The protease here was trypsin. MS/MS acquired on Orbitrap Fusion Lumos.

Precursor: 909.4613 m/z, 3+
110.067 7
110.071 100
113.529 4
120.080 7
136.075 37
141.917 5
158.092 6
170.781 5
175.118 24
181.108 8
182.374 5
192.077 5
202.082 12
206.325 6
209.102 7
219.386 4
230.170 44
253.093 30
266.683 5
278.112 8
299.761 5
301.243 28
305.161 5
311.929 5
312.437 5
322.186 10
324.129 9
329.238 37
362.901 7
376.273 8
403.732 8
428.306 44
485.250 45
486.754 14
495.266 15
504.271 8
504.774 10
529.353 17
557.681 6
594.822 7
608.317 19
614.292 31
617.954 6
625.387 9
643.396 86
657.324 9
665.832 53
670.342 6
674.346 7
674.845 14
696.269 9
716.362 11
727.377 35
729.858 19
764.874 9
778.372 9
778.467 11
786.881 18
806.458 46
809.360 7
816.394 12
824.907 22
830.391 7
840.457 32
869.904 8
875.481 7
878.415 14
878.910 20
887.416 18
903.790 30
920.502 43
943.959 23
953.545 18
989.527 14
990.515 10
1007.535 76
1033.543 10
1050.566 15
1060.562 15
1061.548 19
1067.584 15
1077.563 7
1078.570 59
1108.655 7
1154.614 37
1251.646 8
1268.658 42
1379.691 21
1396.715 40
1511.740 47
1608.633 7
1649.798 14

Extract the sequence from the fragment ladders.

Charge 3+ and m/z 909.4613 put the neutral mass of the precursor at 2725.362 Da.

Reading from the C-terminal end, the y series starts at water plus a proton (19.018):
y1 175.118: +156.100 = R
y2 322.186: +147.068 = F
y3 485.250: +163.064 = Y
y4 614.292: +129.042 = E
y5 727.377: +113.085 = L/I
y6 840.457: +113.080 = L/I
y7 953.545: +113.088 = L/I
y8 1067.584: +114.039 = N
y9 1154.614: +87.030 = S
y10 1268.658: +114.044 = N
y11 1396.715: +128.057 = Q
y12 1511.740: +115.025 = D
Mass difference, last y ion to MH+: 1214.63 = a gap of unknown composition

Series: b; read from: N-terminus; start: a proton (1.007):
b1 329.238: +328.231 = V with the terminal +229.16
b2 428.306: +99.068 = V
b3 529.353: +101.047 = T
b4 643.396: +114.043 = N
b5 806.458: +163.062 = Y
b6 920.502: +114.044 = N
b7 1007.535: +87.033 = S
b8 1078.570: +71.035 = A

Given the precursor mass, the b ion at 1078.570 and the y ion at 1511.740 break bonds that are 137.07 apart: H

The match is the peptide [TMT6plex]-VVTNYNSAHDQNSNLLIEYFR. Its calculated mass is 2725.366 Da. These steps cannot tell L from I.

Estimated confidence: very high, 99%
Annotation: y1 175.118, y2 322.186, y3 485.250, y4 614.292, y5 727.377, y6 840.457, y7 953.545, y8 1067.584, y9 1154.614, y10 1268.658, y11 1396.715, y12 1511.740, y13++ 824.907, b1 329.238, b2 428.306, b3 529.353, b4 643.396, b5 806.458, b6 920.502, b7 1007.535, b8 1078.570, b9++ 608.317, b10++ 665.832, b11++ 729.858, b12++ 786.881, b13++ 830.391, b14++ 887.416, b15++ 943.959, y1-NH3 158.092, y2-NH3 305.161, y8-NH3 1050.566, y10-NH3 1251.646, y11-NH3 1379.691, y13-NH3++ 816.394, b4-H2O 625.387, b7-H2O 989.527, b7-NH3 990.515, b8-H2O 1060.562, b8-NH3 1061.548, b10-NH3++ 657.324, b12-NH3++ 778.372, b14-H2O++ 878.415, b14-NH3++ 878.910, a1 301.243, a5 778.467, precursor-NH3+++ 903.790, internal AH-CO 181.108, internal NS 202.082, internal AH 209.102, internal HD 253.093, internal NY 278.112, internal AHD 324.129, imm. H 110.071, imm. F 120.080, imm. Y 136.075, cleaved tag 230.170